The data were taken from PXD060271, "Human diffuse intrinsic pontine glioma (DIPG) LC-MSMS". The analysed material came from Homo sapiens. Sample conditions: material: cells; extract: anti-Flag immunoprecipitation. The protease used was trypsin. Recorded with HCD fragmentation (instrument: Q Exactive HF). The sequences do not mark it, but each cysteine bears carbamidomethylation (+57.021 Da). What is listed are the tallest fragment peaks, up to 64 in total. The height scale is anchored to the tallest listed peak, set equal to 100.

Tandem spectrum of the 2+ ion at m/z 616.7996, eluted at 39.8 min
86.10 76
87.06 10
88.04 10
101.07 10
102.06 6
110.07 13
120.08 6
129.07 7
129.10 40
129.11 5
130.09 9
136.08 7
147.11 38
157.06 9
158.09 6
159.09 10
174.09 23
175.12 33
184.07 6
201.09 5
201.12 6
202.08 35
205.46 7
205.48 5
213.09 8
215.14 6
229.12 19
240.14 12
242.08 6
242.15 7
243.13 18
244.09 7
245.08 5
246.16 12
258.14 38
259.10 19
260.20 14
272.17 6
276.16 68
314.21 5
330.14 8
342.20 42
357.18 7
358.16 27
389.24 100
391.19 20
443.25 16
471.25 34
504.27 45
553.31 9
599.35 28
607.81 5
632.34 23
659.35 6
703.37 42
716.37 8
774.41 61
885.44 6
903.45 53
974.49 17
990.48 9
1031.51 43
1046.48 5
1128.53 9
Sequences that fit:
1. NSGAEAAQLSER: 99%
PTMs: none; Molecular formula: C48H81N17O21; Monoisotopic mass: 1231.5793 Da; Mass error: +4.3 ppm; Backbone bonds with an ion: 8 of 11; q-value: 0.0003; From protein: NHS-like protein 1 (NHSL1, Q5SYE7); Residues whose order the peaks leave open: N1-S2, Q8-L9, S10-E11
Peak identities:
mz,ion
86.10,L/I immonium
774.41,y_7
903.45,y_8
1031.51,y_10
703.37,y_6
202.08,b_2
175.12,y_1
632.34,y_5
174.09,a_2
391.19,y_3
259.10,b_3
974.49,y_9
87.06,a_1
101.07,Q immonium
330.14,b_4
242.15,internal-QL
129.07,internal-GA
184.07,b_2-H2O
201.12,internal-LS
885.44,y_8-H2O
158.09,y_1-NH3
102.06,E immonium
242.08,b_3-NH3
201.09,internal-AE
129.11,R immonium